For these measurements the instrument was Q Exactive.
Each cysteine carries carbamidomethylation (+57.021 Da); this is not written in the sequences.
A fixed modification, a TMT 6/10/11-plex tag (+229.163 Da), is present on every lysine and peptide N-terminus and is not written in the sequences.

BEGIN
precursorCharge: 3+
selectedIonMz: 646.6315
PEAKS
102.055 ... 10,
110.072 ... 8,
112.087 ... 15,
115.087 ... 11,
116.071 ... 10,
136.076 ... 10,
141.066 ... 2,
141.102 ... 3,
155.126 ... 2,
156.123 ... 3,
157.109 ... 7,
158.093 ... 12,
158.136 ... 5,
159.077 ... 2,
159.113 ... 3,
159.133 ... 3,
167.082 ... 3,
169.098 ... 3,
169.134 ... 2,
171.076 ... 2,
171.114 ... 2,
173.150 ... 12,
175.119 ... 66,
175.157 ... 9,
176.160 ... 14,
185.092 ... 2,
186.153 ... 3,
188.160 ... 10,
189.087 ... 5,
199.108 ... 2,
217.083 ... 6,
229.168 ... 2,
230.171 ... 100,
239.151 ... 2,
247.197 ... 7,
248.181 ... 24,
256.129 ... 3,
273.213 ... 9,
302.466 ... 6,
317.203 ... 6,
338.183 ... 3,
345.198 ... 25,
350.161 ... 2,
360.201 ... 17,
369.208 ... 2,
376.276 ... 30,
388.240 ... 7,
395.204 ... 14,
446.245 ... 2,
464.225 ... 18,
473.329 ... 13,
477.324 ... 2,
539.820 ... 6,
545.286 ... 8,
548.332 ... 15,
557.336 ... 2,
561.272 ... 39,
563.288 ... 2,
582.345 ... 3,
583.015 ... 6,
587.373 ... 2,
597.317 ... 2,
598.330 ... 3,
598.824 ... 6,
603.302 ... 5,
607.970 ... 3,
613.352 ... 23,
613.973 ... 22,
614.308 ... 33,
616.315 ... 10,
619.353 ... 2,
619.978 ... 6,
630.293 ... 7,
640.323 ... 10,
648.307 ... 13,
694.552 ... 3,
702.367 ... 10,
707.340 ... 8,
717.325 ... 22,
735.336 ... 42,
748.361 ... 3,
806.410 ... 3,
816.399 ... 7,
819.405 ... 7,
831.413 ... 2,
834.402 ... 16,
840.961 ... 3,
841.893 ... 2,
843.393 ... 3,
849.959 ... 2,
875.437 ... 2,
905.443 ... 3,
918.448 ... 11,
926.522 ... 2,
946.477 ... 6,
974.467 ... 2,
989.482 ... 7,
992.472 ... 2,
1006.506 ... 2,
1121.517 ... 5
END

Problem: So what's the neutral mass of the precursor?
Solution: The neutral mass is 1936.873 Da, from (m/z − 1.00728) × 3.

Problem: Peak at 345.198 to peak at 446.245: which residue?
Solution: Here the gap is 101.047, a match for threonine (T) with its residue mass of 101.048.

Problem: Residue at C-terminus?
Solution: Arginine (R)

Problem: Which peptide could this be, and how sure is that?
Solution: DTDSSVASEVRS(+79.97)GYR
Conf.: 99%

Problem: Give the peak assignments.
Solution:
175.119 → y1
338.183 → y2
395.204 → y3
345.198 → b1
446.245 → b2
561.272 → b3
648.307 → b4
735.336 → b5
834.402 → b6
905.443 → b7
992.472 → b8
1121.517 → b9
157.109 → y1-H2O
158.093 → y1-NH3
464.225 → y4-H3PO4
360.201 → y6-H3PO4(2+)
1006.506 → y9-H3PO4
640.323 → y12-H3PO4(2+)
748.361 → y14-H3PO4(2+)
630.293 → b4-H2O
717.325 → b5-H2O
816.399 → b6-H2O
974.467 → b8-H2O
317.203 → a1
707.340 → a5
806.410 → a6
613.973 → precursor-H3PO4(3+)
102.055 → immonium E
112.087 → immonium R-NH3
136.076 → immonium Y
230.171 → whole tag
614.308 → precursor-H3PO4(3+)+i